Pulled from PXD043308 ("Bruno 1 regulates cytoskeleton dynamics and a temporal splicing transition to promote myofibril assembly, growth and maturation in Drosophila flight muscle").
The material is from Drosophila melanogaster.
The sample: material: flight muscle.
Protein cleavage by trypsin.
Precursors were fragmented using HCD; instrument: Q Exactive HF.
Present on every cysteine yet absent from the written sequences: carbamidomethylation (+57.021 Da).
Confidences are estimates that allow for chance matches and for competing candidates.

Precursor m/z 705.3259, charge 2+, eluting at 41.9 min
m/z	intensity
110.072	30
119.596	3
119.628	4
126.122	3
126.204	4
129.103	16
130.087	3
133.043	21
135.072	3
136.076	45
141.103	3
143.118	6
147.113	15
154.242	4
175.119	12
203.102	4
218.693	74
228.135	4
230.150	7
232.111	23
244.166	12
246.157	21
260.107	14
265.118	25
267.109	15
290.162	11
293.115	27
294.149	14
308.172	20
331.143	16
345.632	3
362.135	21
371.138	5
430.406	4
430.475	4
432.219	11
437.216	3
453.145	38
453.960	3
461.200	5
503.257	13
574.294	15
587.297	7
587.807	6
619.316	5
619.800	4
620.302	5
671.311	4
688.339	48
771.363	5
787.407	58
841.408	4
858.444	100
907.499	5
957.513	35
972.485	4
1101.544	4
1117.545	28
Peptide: YECVAVNAAGEAR
How sure: 99%
Modified residues: only the fixed ones
Explained intensity: 61%
Backbone bonds with an ion: 10 of 12
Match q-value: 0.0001
Measured neutral mass: 1408.637 Da
Order not fixed by the main ion series: Y1-E2, G10-E11
Interpreted peaks: y9 (858.44), y8 (787.41), y7 (688.34), imm Y (136.08), b3 (453.15), y10 (957.51), y11 (1117.55), b2 (293.12), a2 (265.12), internal CV-CO (232.11), imm C(cam) (133.04), y2 (246.16), internal CVA (331.14), y6 (574.29), internal CV (260.11), y5 (503.26), y1 (175.12), y4 (432.22), y7-NH3 (671.31)